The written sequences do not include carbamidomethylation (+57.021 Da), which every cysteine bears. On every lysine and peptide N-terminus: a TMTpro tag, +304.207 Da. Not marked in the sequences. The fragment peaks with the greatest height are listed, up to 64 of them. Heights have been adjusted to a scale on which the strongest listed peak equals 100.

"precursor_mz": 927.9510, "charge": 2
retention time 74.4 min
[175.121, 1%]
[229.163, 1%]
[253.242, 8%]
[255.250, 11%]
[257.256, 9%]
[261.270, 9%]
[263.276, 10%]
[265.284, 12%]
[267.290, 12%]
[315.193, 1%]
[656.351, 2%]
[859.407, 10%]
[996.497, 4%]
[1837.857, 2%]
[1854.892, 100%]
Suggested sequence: SYTPQDPQELCGR
ID confidence: very likely, 90%
Formula: C72[13C]7H124N20[15N]2O27S
Calculated mass: 1853.8903 Da
Matched intensity: 61%
Bonds covered: 3 of 12
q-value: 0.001
Source protein: Glutamine-dependent NAD(+) synthetase (Nadsyn1, G3HQ62)
Fragment assignments: y1 +R at 175.121, y7 at 859.407, b3 +SYT at 656.351, b6 +PQD at 996.497, p at 1854.892

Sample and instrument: Origin (species): Cricetulus griseus. Sample conditions: run type: fraction series; strain: CHO-K1 GS; material: cells; extract: tryptic peptides, high pH reversed-phase fraction; fraction: fraction 2. Cleaved with trypsin. What were the spectra measured on? timsTOF Pro.